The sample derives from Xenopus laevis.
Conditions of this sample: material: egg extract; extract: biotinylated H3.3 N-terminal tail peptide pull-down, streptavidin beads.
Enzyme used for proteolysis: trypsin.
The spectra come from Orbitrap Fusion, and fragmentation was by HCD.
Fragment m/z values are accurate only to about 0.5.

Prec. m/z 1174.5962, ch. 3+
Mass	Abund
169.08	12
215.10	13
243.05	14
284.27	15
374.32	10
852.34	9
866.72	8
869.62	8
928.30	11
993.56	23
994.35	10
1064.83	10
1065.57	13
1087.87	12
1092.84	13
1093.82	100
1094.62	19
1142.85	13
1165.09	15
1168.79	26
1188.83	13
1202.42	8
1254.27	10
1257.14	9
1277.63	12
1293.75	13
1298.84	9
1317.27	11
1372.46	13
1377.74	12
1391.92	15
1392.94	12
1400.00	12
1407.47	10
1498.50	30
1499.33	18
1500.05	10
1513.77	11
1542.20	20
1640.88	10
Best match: Q(+0.98)LPVSPQNTVSVRCDEDKMVVTVQTDLYGIGK via the M+1 peak
Conf.: 65%
Other contenders: QLPVSPQN(+0.98)TVSVRCDEDKMVVTVQTDLYGIGK via the M+1 peak, probability 15%; QLPVSPQ(+0.98)NTVSVRCDEDKMVVTVQTDLYGIGK via the M+1 peak, probability 5%; something unlisted, probability 15%
Identified fragments for the first candidate: [(215.10, "a2"), (243.05, "b2"), (374.32, "y4"), (866.72, "y8"), (1065.57, "b10"), (1093.82, "y10 or y30(3+)"), (1293.75, "y12"), (1498.50, "y27(2+)"), (1542.20, "y28(2+)")]